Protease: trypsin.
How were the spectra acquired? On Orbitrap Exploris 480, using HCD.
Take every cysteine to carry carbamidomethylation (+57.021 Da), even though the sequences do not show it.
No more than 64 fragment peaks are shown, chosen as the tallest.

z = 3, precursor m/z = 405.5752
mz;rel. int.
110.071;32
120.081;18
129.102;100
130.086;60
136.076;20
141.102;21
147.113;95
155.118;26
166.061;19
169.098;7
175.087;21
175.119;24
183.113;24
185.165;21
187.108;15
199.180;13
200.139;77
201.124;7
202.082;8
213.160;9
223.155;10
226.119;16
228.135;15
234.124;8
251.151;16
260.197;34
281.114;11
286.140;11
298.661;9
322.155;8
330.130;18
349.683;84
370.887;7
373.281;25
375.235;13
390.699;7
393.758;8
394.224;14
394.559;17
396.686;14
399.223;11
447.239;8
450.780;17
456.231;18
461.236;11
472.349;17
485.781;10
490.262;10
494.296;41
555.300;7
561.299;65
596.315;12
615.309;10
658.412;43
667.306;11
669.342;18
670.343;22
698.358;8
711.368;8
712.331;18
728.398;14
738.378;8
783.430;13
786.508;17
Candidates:
  NLSNKGEVLIK | 0.99
Modifications: none
Elemental formula: C53H95N15O17
Precursor error: +0.6 ppm
Bond coverage: 8 of 10
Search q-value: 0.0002
Neutral mass: 1213.704 Da
Stretches of unproven order: N1-L2, G6-E7
Explained peaks: 147.113 -> y1+ | 260.197 -> y2+ | 373.281 -> y3+ | 472.349 -> y4+ | 658.412 -> y6+ | 786.508 -> y7+ | 393.758 -> y7++ | 450.780 -> y8++ | 494.296 -> y9++ | 228.135 -> b2+ | 129.102 -> y1-H2O+ | 130.086 -> y1-NH3+ | 485.781 -> y9-NH3++ | 596.315 -> b6-H2O+ | 298.661 -> b6-H2O++ | 200.139 -> a2+ | 286.140 -> internal-GEV | 399.223 -> internal-GEVL
Likely interfering peptide: VDDVINVSGHR (3+), giving 175.119 -> y1+ | 330.130 -> b3+ | 456.231 -> y4+ | 555.300 -> y5+ | 669.342 -> y6+